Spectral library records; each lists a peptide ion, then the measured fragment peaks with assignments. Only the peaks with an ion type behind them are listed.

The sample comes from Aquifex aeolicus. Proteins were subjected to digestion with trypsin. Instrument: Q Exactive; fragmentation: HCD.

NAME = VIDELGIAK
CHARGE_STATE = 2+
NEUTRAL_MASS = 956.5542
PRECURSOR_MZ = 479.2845
mass & Relative intensity & Annotation \\
171.113 & 1 & internal LG \\
185.130 & 1 & internal IA \\
185.165 & 91 & a2 \\
200.140 & 2 & y2-H2O \\
201.123 & 1 & y2-NH3 \\
213.160 & 15 & b2 \\
217.082 & 1 & internal DE-CO \\
218.150 & 13 & y2 \\
229.118 & 3 & internal ID \\
245.077 & 7 & internal DE \\
284.197 & 1 & internal LGI \\
300.154 & 2 & internal ELG \\
328.187 & 3 & b3 \\
331.234 & 5 & y3 \\
358.162 & 6 & internal IDE \\
388.255 & 12 & y4 \\
415.182 & 26 & internal DELG \\
501.340 & 13 & y5 \\
612.370 & 3 & y6-H2O \\
630.383 & 13 & y6 \\
728.386 & 2 & y7-NH3 \\
745.409 & 100 & y7 \\
858.492 & 24 & y8 \\
Match probability: 99%

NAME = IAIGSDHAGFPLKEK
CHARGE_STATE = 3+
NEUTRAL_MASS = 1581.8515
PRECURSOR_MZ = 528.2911
mass & Relative intensity & Annotation \\
157.134 & 100 & a2 \\
171.113 & 3 & internal IG \\
185.129 & 69 & b2 \\
258.145 & 27 & y2-H2O \\
276.155 & 22 & y2 \\
307.698 & 7 & y5^2 \\
339.236 & 6 & internal PLK \\
386.243 & 5 & y3-H2O \\
397.147 & 6 & internal GSDH \\
404.251 & 14 & y3 \\
466.920 & 5 & y13^3 \\
468.280 & 6 & internal PLKE \\
513.792 & 25 & y9^2 \\
614.386 & 40 & y5 \\
614.824 & 7 & y11^2 \\
634.324 & 14 & y12-H2O^2 \\
643.331 & 87 & y12^2 \\
690.872 & 18 & y13-H2O^2 \\
699.873 & 99 & y13^2 \\
726.388 & 12 & y14-H2O^2 \\
735.391 & 94 & y14^2 \\
761.453 & 5 & y6 \\
818.476 & 34 & y7 \\
889.516 & 27 & y8 \\
1026.575 & 13 & y9 \\
1123.587 & 7 & y10-H2O \\
1285.652 & 9 & y12 \\
Match probability: 99%

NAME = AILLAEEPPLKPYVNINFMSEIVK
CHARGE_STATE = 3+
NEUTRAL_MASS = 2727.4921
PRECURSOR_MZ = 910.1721
mass & Relative intensity & Annotation \\
157.134 & 27 & a2 \\
183.149 & 4 & internal PL-CO \\
185.128 & 48 & b2 \\
199.180 & 8 & internal IL-CO \\
200.139 & 6 & internal NI-CO \\
201.087 & 6 & internal AE \\
211.144 & 5 & internal PL \\
227.175 & 12 & internal IL \\
228.134 & 4 & internal NI \\
233.128 & 3 & internal PY-CO \\
242.187 & 2 & internal LK \\
246.181 & 6 & y2 \\
259.093 & 4 & internal EE \\
261.123 & 3 & internal PY \\
298.212 & 60 & b3 \\
308.197 & 6 & internal PPL \\
314.170 & 5 & internal LAE \\
330.130 & 7 & internal AEE \\
339.239 & 6 & internal PLK \\
341.256 & 3 & y3-H2O \\
359.264 & 5 & y3 \\
375.202 & 11 & internal INF \\
383.301 & 6 & a4 \\
411.296 & 13 & b4 \\
427.254 & 6 & internal LLAE \\
436.291 & 40 & internal PPLK \\
443.214 & 7 & internal LAEE \\
454.338 & 5 & a5 \\
482.337 & 9 & b5 \\
575.342 & 6 & y5 \\
611.376 & 7 & b6 \\
696.407 & 4 & internal PPLKPY \\
706.380 & 7 & y6 \\
777.405 & 4 & y13^2 \\
841.456 & 6 & y14^2 \\
841.953 & 6 & y14^2 iso1 \\
853.446 & 7 & y7 \\
946.523 & 5 & y16^2 \\
967.491 & 18 & y8 \\
986.540 & 7 & y17-NH3^2 \\
995.047 & 100 & y17^2 \\
1050.563 & 5 & y18-H2O^2 \\
1051.058 & 8 & y18-NH3^2 \\
1059.570 & 7 & y18^2 \\
1080.575 & 3 & y9 \\
1115.588 & 5 & y19-NH3^2 \\
1124.087 & 10 & y19^2 \\
1159.608 & 25 & y20^2 \\
1194.611 & 9 & y10 \\
1216.151 & 10 & y21^2 \\
1216.654 & 24 & y21^2 iso1 \\
1272.692 & 6 & y22^2 \\
1293.689 & 3 & y11 \\
1553.803 & 46 & y13 \\
1681.889 & 3 & y14 \\
1682.895 & 3 & y14 iso1 \\
1794.966 & 3 & y15 \\
Match probability: 99%

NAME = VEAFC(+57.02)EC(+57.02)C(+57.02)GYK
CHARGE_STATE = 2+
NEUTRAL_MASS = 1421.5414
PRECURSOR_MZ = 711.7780
mass & Relative intensity & Annotation \\
191.118 & 15 & internal AF-CO \\
201.088 & 5 & internal EA \\
201.123 & 77 & a2 \\
219.111 & 4 & internal AF \\
229.118 & 100 & b2 \\
300.155 & 46 & b3 \\
367.197 & 8 & y3 \\
488.669 & 14 & y7^2 \\
527.226 & 13 & y4 \\
562.203 & 13 & y8^2 \\
687.260 & 23 & y5 \\
816.305 & 34 & y6 \\
976.329 & 82 & y7 \\
1123.401 & 50 & y8 \\
1194.439 & 83 & y9 \\
1323.479 & 10 & y10 \\
Match probability: 99%

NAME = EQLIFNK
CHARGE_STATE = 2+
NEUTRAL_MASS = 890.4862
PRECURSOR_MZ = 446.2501
mass & Relative intensity & Annotation \\
240.098 & 67 & b2-H2O \\
241.079 & 7 & b2-NH3 \\
243.144 & 5 & y2-H2O \\
244.129 & 15 & y2-NH3 \\
258.109 & 19 & b2 \\
261.156 & 65 & y2 \\
353.182 & 41 & b3-H2O \\
371.194 & 4 & b3 \\
391.199 & 10 & y3-NH3 \\
408.224 & 100 & y3 \\
466.266 & 3 & b4-H2O \\
521.309 & 51 & y4 \\
634.392 & 45 & y5 \\
745.423 & 9 & y6-NH3 \\
Match probability: 98%